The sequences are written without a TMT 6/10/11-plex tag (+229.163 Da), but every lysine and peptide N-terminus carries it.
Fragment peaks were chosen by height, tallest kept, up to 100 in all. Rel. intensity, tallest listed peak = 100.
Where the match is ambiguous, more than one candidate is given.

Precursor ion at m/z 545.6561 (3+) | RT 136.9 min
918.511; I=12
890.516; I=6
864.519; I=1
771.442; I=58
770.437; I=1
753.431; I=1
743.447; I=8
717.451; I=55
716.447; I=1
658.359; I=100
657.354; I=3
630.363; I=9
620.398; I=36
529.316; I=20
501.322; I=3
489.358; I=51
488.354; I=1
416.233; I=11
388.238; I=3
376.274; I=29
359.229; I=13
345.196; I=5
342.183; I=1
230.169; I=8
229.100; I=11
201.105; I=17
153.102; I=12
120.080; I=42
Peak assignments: immonium F at 120.080; PM-CO internal at 201.105; PM internal at 229.100; whole tag at 230.169; PML internal at 342.183; b1+ at 345.196; y4++ at 359.229; y1+ at 376.274; a2+ at 388.238; b2+ at 416.233; y2+ at 489.358; a3+ at 501.322; b3+ at 529.316; y3+ at 620.398; a4+ at 630.363; b4+ at 658.359; y4+ at 717.451; a5+ at 743.447; b5-H2O+ at 753.431; b5+ at 771.442; y5+ at 864.519; a6+ at 890.516; b6+ at 918.511
Proposed sequence: DALELFPMLK [0.99]
Formula: C71[13C]8H129N13[15N]2O19S; Monoisotopic mass: 1633.9519 Da; Explained intensity: 96%; Bond coverage: 9 of 9; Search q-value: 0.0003; Protein match: Glycerol-3-phosphate dehydrogenase (Gpo1, Q7K569); Residues: 193-202; Taxon: Drosophila melanogaster; Measured neutral mass: 1633.946 Da

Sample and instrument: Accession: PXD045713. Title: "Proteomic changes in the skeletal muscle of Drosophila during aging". Sample from Drosophila melanogaster. The sample: run type: fraction series; strain: w1118; material: thorax (skeletal muscle), male; mixed conditions: age 1 week and 8 weeks; fraction: 4. Protease for the digest: trypsin. Instrument = Orbitrap Fusion; fragmentation = HCD.